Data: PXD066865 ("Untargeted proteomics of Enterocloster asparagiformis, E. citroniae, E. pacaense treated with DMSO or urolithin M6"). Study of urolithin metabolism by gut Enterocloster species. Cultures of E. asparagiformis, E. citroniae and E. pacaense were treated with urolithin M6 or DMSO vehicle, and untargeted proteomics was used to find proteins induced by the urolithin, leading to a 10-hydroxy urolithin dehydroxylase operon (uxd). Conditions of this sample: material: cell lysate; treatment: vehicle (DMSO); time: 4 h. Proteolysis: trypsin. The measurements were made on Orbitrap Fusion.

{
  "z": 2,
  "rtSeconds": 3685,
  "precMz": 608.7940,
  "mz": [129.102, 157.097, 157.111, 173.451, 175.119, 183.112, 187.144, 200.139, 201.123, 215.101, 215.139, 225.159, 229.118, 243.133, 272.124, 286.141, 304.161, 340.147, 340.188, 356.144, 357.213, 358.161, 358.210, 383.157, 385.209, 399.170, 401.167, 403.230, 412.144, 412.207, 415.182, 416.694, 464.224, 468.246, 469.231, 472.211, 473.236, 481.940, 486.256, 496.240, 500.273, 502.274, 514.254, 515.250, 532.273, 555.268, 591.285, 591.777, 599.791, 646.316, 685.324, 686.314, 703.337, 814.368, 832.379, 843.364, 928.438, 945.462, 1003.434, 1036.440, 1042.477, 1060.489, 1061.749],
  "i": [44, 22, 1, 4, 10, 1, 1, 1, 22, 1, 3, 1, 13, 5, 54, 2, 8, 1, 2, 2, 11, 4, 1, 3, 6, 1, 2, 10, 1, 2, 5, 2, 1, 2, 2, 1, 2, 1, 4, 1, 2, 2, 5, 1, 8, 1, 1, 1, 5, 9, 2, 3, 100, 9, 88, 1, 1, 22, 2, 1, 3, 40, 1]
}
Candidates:
#1 GVDLEGNEVER: 99%
Precursor error: +0.2 ppm | Explained intensity: 90% | Bond coverage: 9 of 10 | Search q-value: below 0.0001
Peak identities: {"a2": 129.10, "b2": 157.10, "y1": 175.12, "internal-DL-CO": 201.12, "internal-VD": 215.10, "internal-LE-CO": 215.14, "internal-DL": 229.12, "internal-LE": 243.13, "b3": 272.12, "y2": 304.16, "a4": 357.21, "internal-DLE": 358.16, "b4": 385.21, "y3": 403.23, "internal-DLEG": 415.18, "y7²⁺": 416.69, "y8²⁺": 473.24, "a5": 486.26, "b5-H2O": 496.24, "b5": 514.25, "y4-NH3": 515.25, "y4": 532.27, "prec-H2O²⁺": 599.79, "y5": 646.32, "y6-NH3": 686.31, "y6": 703.34, "y7": 832.38, "y8-NH3": 928.44, "y8": 945.46, "b10": 1042.48, "y9": 1060.49}